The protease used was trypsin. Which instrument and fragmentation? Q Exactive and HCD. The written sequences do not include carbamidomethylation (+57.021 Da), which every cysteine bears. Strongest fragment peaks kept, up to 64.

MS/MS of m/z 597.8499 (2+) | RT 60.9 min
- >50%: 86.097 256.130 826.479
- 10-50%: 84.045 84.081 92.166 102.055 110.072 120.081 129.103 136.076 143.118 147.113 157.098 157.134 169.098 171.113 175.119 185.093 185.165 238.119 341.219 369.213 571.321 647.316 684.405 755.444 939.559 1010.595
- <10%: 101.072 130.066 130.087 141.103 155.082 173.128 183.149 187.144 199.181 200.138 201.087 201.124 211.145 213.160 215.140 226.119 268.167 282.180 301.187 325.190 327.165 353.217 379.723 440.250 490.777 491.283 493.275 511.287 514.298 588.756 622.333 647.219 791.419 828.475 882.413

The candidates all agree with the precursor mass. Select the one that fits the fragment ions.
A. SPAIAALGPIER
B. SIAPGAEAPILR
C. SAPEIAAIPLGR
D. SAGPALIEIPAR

Candidate A. In terms of matched b and y ions, the counts are 13 for A, 4 for B, 3 for C and 1 for D.

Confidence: 0.99
Matched peaks: 84.045: immonium E-H2O, 86.097: immonium L/I, 102.055: immonium E, 141.103: int PA-CO, 143.118: int LG-CO, 155.082: int GP, 157.098: a2, 169.098: int PA, 171.113: int LG, 175.119: y1, 183.149: int PI-CO, 185.093: b2, 211.145: int PI, 238.119: b3-H2O, 256.130: b3, 268.167: int LGP, 282.180: int PAI, 341.219: a4, 353.217: int PAIA, 369.213: b4, 440.250: b5, 493.275: b6-H2O, 511.287: b6, 514.298: y4, 571.321: y5, 684.405: y6, 755.444: y7, 826.479: y8, 939.559: y9, 1010.595: y10